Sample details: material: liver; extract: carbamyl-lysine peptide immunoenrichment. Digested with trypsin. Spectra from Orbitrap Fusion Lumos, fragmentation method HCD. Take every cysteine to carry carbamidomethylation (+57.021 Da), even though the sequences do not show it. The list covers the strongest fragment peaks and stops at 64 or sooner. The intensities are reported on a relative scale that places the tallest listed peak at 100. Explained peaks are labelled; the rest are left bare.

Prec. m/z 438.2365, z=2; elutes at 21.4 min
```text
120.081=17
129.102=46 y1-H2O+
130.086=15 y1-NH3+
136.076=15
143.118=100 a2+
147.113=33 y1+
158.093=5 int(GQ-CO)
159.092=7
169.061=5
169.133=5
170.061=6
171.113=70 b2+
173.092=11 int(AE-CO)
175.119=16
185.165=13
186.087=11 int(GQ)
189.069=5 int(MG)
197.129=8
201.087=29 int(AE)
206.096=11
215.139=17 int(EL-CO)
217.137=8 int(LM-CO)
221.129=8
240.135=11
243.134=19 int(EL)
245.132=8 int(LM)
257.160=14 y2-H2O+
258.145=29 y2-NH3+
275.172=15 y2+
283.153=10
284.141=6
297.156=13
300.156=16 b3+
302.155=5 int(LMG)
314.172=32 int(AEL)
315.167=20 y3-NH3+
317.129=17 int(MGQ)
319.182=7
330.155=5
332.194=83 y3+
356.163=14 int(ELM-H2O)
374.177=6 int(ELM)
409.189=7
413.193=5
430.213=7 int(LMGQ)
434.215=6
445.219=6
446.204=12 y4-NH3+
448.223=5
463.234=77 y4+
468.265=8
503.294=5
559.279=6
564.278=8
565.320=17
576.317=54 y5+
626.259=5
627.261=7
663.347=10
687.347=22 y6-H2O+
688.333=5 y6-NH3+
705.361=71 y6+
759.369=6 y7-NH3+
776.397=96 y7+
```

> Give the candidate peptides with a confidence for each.
VAELMGQK, probability 99%